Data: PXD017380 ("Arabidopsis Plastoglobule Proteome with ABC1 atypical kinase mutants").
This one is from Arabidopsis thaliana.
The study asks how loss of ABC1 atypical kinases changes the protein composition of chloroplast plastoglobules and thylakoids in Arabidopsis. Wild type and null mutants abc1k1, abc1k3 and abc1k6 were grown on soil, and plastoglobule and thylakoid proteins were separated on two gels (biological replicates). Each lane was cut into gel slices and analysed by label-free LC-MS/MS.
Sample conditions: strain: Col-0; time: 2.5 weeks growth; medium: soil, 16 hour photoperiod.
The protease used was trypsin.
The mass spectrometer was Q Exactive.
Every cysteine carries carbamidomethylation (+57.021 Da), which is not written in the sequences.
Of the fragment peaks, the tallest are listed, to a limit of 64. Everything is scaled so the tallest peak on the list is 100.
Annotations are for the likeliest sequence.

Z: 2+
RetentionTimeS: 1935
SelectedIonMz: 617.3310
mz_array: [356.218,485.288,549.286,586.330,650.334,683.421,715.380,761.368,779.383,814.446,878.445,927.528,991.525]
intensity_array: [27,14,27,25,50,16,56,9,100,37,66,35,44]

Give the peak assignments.
549.286 y5
650.334 y6
779.383 y7
878.445 y8
991.525 y9
356.218 b3
485.288 y5-CH4SO
586.330 y6-CH4SO
715.380 y7-CH4SO
761.368 y7-H2O
814.446 y8-CH4SO
927.528 y9-CH4SO

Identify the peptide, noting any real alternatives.
EILVETGLM[Oxidation]GR
Estimated probability: 99%

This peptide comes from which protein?
Polyribonucleotide nucleotidyltransferase 1, chloroplastic (PNP1, Q8GZQ3), residues 98 to 108; the same sequence is also encoded elsewhere (other genes: 6).

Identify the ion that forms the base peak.
The peak at m/z 779.383 is assigned to y7, which represents the last 7 residues (ETGLMGR), charge 1+.